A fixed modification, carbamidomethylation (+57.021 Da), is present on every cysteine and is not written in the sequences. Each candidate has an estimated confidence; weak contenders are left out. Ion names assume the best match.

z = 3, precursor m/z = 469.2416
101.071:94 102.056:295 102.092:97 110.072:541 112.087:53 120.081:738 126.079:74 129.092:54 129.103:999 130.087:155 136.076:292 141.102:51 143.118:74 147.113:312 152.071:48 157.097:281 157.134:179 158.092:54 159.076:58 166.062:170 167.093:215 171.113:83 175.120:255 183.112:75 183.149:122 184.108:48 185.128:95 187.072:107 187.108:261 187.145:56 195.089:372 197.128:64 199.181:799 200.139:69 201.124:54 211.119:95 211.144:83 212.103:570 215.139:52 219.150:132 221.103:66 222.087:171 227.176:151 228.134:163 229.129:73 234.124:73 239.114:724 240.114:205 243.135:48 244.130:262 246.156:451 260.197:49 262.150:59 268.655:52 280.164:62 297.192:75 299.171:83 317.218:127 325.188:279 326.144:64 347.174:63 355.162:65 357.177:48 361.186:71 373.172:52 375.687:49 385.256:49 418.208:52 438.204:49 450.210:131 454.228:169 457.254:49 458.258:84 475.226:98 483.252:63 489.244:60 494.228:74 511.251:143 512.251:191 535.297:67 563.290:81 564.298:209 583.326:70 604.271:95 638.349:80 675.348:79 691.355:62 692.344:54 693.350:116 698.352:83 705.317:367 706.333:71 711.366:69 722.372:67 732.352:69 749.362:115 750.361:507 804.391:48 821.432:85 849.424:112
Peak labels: 175.120 y(1) | 246.156 y(2) | 361.186 y(3) | 475.226 y(4) | 604.271 y(5) | 705.317 y(6) | 804.391 y(7) | 157.097 b(2) | 228.134 b(3) | 158.092 y(1)-NH3 | 229.129 y(2)-NH3 | 129.103 a(2) | 200.139 a(3) | 299.171 int(AIN) | 102.056 immonium E | 112.087 immonium R-NH3 | 120.081 immonium F
Top candidate: GVAINFVTENDAR (99%)
Elemental formula: C60H96N18O21; Calculated mass: 1404.6997 Da; Error: +2.3 ppm; Share of listed intensity explained: 27%; Cleavages seen: 9 of 12; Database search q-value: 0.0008; Species: Caenorhabditis elegans; Stretches of unproven order: G1-V2, I4-F6

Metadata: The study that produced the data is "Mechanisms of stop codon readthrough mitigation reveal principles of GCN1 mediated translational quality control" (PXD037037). Organisms in this study: Caenorhabditis elegans and Homo sapiens. Proteins were proteolysed with trypsin. How were the spectra acquired? On Q Exactive HF, using HCD.